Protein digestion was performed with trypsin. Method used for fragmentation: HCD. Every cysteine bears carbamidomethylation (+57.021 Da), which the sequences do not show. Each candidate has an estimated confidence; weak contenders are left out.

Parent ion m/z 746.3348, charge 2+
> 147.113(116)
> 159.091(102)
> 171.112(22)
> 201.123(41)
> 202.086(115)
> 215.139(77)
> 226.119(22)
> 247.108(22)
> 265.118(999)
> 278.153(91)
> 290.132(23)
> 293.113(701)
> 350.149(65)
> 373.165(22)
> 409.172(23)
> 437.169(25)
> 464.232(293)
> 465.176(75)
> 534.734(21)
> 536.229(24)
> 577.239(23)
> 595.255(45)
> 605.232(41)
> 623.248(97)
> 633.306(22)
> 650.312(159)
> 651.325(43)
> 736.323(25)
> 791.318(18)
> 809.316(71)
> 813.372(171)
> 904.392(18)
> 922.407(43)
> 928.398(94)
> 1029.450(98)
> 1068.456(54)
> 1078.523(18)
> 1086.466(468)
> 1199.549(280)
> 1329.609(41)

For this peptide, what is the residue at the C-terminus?
Lysine [K].

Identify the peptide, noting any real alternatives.
* YEIGTDYWWMK [99%]

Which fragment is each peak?
265.118 = a2, 293.113 = b2, 1086.466 = y8, 464.232 = y3, 1199.549 = y9, 813.372 = y5, 650.312 = y4, 147.113 = y1, 159.091 = imm(W), 1029.450 = y7, 928.398 = y6, 278.153 = y2, 465.176 = int(DYW), 350.149 = int(YW), 1068.456 = y8-H2O, 437.169 = int(GTDY), 536.229 = int(YWW), 373.165 = int(WW), 171.112 = int(IG), 534.734 = y8-H2O^2

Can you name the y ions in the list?
y1, y2, y3, y4, y5, y6, y7, y8 and y9.

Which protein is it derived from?
Peptide ABC transporter substrate-binding protein (B9G79_16565, A0A1Z3NDN3, Bdellovibrio bacteriovorus), residues 476 to 486.